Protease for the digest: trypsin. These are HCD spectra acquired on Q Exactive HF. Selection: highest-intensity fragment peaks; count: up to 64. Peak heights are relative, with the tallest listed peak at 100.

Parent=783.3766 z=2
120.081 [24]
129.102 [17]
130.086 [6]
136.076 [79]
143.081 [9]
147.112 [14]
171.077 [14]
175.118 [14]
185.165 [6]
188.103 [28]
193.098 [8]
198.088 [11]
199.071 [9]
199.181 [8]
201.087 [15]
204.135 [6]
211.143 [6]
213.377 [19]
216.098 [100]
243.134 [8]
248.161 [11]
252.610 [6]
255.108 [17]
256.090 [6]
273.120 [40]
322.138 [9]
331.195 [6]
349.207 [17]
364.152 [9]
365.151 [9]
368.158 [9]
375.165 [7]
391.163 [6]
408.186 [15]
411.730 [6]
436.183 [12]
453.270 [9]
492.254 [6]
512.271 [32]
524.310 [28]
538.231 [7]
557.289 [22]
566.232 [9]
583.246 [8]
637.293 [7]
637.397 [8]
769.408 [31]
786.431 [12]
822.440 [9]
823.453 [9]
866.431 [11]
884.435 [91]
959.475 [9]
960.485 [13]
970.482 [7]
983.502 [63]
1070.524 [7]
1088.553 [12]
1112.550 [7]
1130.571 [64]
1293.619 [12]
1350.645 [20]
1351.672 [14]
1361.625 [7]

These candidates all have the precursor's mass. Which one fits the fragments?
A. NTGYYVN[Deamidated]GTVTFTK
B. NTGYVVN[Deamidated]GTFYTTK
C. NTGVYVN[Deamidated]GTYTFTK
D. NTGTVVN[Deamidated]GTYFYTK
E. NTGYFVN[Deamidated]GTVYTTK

Answer: E

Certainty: high
Explained peaks:
- 120.081: F immonium
- 129.102: y(1)-H2O
- 130.086: y(1)-NH3
- 136.076: Y immonium
- 147.112: y(1)
- 188.103: a(2)
- 198.088: b(2)-H2O
- 199.071: b(2)-NH3
- 216.098: b(2)
- 248.161: y(2)
- 255.108: b(3)-H2O
- 256.090: b(3)-NH3
- 273.120: b(3)
- 322.138: internal TGY
- 331.195: y(3)-H2O
- 349.207: y(3)
- 368.158: internal GYF
- 408.186: a(4)
- 436.183: b(4)
- 492.254: y(9)²⁺
- 512.271: y(4)
- 583.246: b(5)
- 769.408: y(7)
- 866.431: y(8)-H2O
- 884.435: y(8)
- 983.502: y(9)
- 1112.550: y(10)-H2O
- 1130.571: y(10)
- 1293.619: y(11)
- 1350.645: y(12)